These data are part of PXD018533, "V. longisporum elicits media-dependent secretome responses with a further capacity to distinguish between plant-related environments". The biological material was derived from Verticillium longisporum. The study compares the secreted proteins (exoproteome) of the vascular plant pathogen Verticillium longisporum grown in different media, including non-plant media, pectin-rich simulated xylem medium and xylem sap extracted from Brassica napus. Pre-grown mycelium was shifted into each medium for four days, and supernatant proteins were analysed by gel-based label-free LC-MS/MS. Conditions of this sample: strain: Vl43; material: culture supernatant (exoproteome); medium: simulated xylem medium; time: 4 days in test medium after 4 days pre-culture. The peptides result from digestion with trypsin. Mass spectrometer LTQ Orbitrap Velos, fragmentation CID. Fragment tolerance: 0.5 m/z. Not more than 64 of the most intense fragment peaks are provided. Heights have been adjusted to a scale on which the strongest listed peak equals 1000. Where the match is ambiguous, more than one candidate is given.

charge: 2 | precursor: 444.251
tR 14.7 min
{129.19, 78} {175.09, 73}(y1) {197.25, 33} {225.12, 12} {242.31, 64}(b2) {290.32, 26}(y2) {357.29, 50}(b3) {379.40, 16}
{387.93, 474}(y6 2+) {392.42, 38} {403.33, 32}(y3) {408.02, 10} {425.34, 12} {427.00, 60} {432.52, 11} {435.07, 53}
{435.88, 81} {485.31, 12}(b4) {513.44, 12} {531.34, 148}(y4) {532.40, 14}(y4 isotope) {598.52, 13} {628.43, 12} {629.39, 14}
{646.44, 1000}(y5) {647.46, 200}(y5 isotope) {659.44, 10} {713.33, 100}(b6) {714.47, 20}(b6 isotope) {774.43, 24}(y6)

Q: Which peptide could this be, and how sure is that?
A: {"IKDQLDR": "99%"}

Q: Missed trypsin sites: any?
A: Count: 1. Location: after K2.

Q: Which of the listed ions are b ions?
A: b2, b3, b4 and b6.

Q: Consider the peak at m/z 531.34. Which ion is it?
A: The peak at m/z 531.34 is y4: the last 4 residues (QLDR), charge 1+.

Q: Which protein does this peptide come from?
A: Uncharacterized protein (BN1708_007855, A0A0G4MWD3), residues 915 to 921; the same sequence is also encoded elsewhere (other genes: 4).